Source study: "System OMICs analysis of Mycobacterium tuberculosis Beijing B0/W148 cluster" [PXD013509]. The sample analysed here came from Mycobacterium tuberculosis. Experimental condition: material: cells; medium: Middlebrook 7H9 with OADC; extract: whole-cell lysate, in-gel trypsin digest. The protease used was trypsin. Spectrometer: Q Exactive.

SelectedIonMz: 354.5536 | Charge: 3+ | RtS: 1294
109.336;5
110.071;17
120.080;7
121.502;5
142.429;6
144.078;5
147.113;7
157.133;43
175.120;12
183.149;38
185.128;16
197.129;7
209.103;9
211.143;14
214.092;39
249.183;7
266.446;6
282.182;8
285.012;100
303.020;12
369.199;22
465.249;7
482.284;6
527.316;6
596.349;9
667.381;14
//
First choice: LAPLAIQHAK (near certain, 98%)
PTMs: none
Molecular formula: C49H84N14O12
Calculated mass: 1060.6393 Da
Share of listed intensity explained: 27%
Precursor neutral mass: 1060.639 Da
Residues whose order the peaks leave open: L1-A2, I6-A9
Matched peaks: 110.071 is immonium H, 147.113 is y1+, 157.133 is a2+, 185.128 is b2+, 282.182 is b3+, 596.349 is y5+, 667.381 is y6+